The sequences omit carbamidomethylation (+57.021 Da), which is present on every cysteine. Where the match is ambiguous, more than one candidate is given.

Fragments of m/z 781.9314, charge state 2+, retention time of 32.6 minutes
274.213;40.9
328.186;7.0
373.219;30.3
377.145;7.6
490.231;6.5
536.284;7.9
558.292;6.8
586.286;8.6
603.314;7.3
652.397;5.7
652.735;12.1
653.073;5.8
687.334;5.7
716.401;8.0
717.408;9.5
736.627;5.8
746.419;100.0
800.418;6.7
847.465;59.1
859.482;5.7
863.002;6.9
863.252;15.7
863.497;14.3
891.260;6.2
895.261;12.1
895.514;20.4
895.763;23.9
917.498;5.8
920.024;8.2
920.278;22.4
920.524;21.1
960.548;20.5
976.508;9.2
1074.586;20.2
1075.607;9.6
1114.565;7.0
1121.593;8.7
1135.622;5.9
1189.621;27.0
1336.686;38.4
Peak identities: 373.219 is y3 +PTR, 536.284 is y4 +Y, 746.419 is y6 +PL, 847.465 is y7 +T, 960.548 is y8 +L, 1074.586 is y9 +N, 1189.621 is y10 +D, 1336.686 is y11 +F, 603.314 is b5, 716.401 is b6 +L, 586.286 is b5-NH3, 800.418 is b7-NH3, 377.145 is internal FDN, 490.231 is internal LFDN
Top candidate: ILFDNLTPLYPTR (firm, 99%)
Modifications: none; Share of listed intensity explained: 53%; Protein's organism: Myxococcus xanthus; Observed mass: 1561.848 Da; Residues the ladder does not order: P8-L9, P11-R13

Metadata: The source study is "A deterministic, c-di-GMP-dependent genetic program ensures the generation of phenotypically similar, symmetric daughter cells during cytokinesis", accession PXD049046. The sample was prepared from Myxococcus xanthus. The study asks how the diguanylate cyclase DmxA is recruited to the cell division site in Myxococcus xanthus and how its cytokinesis-timed c-di-GMP burst yields phenotypically similar daughter cells. Proximity labelling with miniTurbo-tagged baits (DmxA, FtsK) versus an sfGFP-miniTurbo control was used in cephalexin-treated cells to find divisome partners. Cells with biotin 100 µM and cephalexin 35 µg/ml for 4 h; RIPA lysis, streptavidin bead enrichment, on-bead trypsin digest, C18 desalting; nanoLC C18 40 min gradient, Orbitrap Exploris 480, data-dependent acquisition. Sample details: material: cells; treatment: biotin 100 µM and cephalexin 35 µg/ml; time: 4 h; medium: 1% CTT liquid medium; extract: streptavidin enrichment of biotinylated proteins, on-bead tryptic digest. Cleaved with trypsin. Precursors were fragmented using HCD; instrument: Orbitrap Exploris 480.